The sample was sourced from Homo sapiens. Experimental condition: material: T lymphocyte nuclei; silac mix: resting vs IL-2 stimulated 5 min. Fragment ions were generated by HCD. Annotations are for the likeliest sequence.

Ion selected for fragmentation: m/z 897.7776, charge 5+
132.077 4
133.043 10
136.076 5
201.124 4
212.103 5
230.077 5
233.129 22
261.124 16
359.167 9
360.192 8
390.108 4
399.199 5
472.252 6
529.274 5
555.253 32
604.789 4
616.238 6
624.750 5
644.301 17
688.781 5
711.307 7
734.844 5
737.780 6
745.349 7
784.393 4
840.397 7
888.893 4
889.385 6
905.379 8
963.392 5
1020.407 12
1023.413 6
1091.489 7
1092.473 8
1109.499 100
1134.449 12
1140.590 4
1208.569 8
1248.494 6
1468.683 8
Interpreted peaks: y3 +HDK at 399.199, y10 at 1109.499, y10(2+) at 555.253, y11 +V at 1208.569, y11(2+) at 604.789, y13 +PY at 1468.683, y13(2+) at 734.844, b3 +SDR at 359.167, b4 +I at 472.252, b5 +G at 529.274, b6 +D at 644.301, b7 +T at 745.349, b8 +C(cam) at 905.379, b9 +D at 1020.407, b10 +N at 1134.449, b11 +N at 1248.494, b11(2+) at 624.750, b12(2+) +Q at 688.781, y10-H2O at 1091.489, y10-NH3 at 1092.473, b11-NH3(2+) at 616.238, b13-NH3(2+) at 737.780, internal-PN at 212.103, internal-DN at 230.077, internal-PY-CO at 233.129, internal-PY at 261.124, internal-PYV at 360.192, internal-C(cam)DN at 390.108, imm(C(cam)) at 133.043, imm(Y) at 136.076
Peptide call: SDRIGDTC(cam)DNNQDIDEDGHQNNLDNC(cam)PYVPNANQADHDK via the M+1 peak
P(correct): 80%
Alternatives: something unlisted - 20%
Precursor neutral mass: 4483.852 Da (M+1 peak)